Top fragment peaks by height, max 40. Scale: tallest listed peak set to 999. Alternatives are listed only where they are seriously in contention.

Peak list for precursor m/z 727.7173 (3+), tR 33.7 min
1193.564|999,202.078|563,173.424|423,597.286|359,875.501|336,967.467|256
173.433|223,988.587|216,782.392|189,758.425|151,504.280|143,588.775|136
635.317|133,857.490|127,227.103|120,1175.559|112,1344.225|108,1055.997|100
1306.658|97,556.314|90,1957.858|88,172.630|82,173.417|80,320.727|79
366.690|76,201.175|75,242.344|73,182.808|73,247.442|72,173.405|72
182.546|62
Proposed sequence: YKVLNASVIPEGQFMDNKK
Confidence in the match: 90%
Mods: none
Share of listed intensity explained: 59%
Bonds covered: 6 of 18
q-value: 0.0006
Observed mass: 2180.130 Da
Residues whose order the peaks leave open: Y1-V8, P10-E11, G12-Q13, D16-K19
Fragment ions: 1193.564 -> y10, 597.286 -> y10(2+), 875.501 -> b8, 967.467 -> y8, 988.587 -> b9, 782.392 -> y6, 758.425 -> b7-H2O, 504.280 -> y4, 588.775 -> y10-NH3(2+), 635.317 -> y5, 857.490 -> b8-H2O, 227.103 -> int(PE), 1175.559 -> y10-H2O, 1306.658 -> y11

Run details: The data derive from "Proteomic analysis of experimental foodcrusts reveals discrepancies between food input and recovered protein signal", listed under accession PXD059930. Digestion: trypsin. Measured on Orbitrap Fusion (HCD).